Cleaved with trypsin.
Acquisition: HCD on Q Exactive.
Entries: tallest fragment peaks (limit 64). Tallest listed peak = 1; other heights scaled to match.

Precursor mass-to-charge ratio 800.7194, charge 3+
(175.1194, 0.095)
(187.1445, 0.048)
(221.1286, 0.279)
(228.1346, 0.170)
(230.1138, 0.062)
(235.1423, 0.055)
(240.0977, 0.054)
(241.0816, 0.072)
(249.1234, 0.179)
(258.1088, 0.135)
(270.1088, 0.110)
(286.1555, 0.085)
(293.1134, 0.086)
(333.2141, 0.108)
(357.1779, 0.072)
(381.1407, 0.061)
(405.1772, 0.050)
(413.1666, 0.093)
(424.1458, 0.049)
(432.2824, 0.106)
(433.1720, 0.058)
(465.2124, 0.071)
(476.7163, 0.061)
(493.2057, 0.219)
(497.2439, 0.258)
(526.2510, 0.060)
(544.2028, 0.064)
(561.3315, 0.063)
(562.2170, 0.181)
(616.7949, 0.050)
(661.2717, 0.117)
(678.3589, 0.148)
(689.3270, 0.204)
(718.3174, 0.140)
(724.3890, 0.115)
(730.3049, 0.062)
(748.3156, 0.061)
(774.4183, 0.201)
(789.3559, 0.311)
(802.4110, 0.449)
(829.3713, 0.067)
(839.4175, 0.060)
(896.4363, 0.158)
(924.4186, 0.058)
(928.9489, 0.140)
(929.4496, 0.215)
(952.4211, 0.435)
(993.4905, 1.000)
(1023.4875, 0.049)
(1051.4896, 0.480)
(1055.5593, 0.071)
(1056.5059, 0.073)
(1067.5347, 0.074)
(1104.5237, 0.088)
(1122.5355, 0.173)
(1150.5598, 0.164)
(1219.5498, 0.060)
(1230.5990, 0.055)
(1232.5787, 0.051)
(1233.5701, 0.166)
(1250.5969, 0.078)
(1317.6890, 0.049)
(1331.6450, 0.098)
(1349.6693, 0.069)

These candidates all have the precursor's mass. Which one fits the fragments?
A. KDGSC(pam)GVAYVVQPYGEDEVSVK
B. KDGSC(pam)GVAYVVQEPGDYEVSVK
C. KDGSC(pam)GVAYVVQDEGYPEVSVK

Option B.

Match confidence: 0.99
Identified fragments:
VQ internal	228.1346
QE-CO internal	230.1138
QE-H2O internal	240.0977
QE internal	258.1088
PGD internal	270.1088
YE internal	293.1134
y3	333.2141
VQE internal	357.1779
y4	432.2824
PGDY internal	433.1720
b9²⁺	476.7163
y9²⁺	497.2439
b10²⁺	526.2510
y5	561.3315
PGDYE internal	562.2170
y11-H2O²⁺	616.7949
b7	718.3174
y6	724.3890
b8	789.3559
y7	839.4175
y8	896.4363
b9	952.4211
y9	993.4905
b10	1051.4896
y10-H2O	1104.5237
y10	1122.5355
b11	1150.5598
y11-H2O	1232.5787
y11-NH3	1233.5701
y11	1250.5969
y12-H2O	1331.6450
y12	1349.6693